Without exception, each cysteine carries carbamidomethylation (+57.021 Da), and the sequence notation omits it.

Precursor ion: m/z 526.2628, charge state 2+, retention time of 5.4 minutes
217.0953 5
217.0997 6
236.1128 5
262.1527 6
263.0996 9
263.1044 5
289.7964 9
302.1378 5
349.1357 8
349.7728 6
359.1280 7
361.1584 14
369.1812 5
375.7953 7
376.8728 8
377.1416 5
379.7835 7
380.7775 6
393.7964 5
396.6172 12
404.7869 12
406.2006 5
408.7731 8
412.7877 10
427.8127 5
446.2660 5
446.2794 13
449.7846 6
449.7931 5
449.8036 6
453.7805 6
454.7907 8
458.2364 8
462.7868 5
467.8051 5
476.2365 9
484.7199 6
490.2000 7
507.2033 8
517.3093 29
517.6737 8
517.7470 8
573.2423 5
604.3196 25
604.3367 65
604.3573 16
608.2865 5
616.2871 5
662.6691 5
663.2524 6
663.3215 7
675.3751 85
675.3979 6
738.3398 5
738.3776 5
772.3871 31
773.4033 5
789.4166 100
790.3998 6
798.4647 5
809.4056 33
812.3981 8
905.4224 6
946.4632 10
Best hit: DFNASAGGGKK
Confidence: 99%
Modified residues: none
Chemical formula: C44H70N14O16
Monoisotopic mass: 1050.5094 Da
Error: +1.5 ppm
Bonds covered: 6 of 10
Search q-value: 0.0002
From protein: Catalase-peroxidase (katG, O31066)
Protein positions: 513-523
Organism: Caulobacter vibrioides
Peak labels:
| m/z | ion |
|---|---|
| 789.42 | y9 |
| 675.38 | y8 |
| 604.34 | y7 |
| 772.39 | y9-NH3 |
| 517.31 | y6 |
| 517.75 | p-NH3(2+) |
| 359.13 | b3-H2O |
| 905.42 | b10 |
| 377.14 | b3 |
| 263.10 | b2 |
| 446.27 | y5 |

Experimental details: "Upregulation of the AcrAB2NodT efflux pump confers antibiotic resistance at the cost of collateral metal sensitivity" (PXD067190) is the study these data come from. This one is from Caulobacter vibrioides. The study asks what physiological cost comes from constitutive upregulation of the AcrAB2NodT efflux pump in a Caulobacter vibrioides tipR deletion mutant, which is sensitive to copper and other transition metals. Whole-cell proteomes of exponential-phase cultures, treated with copper for one hour, were analysed by LC-MS/MS. Experimental condition: material: whole cells (total protein fraction). The digesting enzyme was trypsin. Measured on timsTOF Pro.